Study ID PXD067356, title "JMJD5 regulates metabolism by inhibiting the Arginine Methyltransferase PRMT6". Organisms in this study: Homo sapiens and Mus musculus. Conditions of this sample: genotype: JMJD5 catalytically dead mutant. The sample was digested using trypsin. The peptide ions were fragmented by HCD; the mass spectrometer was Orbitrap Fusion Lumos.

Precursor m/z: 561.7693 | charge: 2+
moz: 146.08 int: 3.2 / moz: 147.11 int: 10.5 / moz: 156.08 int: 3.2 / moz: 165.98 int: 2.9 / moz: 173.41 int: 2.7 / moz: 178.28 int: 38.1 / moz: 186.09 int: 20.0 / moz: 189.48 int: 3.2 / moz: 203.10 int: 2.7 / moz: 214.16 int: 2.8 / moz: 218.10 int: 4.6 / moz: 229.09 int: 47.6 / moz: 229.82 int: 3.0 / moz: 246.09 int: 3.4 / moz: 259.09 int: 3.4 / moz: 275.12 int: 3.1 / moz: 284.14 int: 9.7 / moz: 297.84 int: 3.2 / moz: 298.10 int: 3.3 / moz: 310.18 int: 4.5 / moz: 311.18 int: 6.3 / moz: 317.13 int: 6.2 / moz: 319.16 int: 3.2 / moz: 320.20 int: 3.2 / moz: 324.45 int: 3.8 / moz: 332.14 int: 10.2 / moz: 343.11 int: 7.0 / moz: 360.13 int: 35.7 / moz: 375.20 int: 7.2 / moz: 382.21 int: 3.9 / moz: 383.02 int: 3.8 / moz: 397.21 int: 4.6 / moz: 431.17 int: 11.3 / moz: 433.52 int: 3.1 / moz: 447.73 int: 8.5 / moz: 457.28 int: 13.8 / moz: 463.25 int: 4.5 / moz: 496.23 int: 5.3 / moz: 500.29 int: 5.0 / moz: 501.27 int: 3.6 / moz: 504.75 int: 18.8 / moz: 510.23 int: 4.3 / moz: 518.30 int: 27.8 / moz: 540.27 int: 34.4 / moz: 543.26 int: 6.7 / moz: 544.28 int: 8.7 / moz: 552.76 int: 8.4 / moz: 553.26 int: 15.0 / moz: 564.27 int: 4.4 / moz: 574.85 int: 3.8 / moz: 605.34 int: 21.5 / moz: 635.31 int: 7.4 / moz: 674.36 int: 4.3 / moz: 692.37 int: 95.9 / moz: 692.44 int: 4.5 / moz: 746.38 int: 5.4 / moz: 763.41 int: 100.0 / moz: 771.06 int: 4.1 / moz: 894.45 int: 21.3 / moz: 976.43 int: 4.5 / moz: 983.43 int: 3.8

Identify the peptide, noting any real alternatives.
[Carbamyl]-ANMASSSQRK [0.90]

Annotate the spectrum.
763.41: y7
692.37: y6
229.09: b2
360.13: b3
518.30: y4
605.34: y5
894.45: y8
504.75: y9(2+)
553.26: precursor-17(2+)
431.17: b4
147.11: y1
332.14: a3
447.73: y8(2+)
552.76: precursor-18(2+)
343.11: b3-17
317.13: internal NMA
746.38: y7-17
496.23: y9-17(2+)
500.29: y4-18
218.10: internal NM-28
976.43: b9
674.36: y6-18
382.21: y7(2+)
501.27: y4-17
246.09: internal NM

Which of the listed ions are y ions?
y1, y4, y5, y6, y7, y8 and y9.

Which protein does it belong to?
Centrin-2 (CETN2, P41208, Homo sapiens), residues 8 to 17.

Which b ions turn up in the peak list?
b2, b3, b4 and b9.

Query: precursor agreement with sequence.
The calculated m/z equals 561.7697; accordingly, the error equals -0.6 ppm.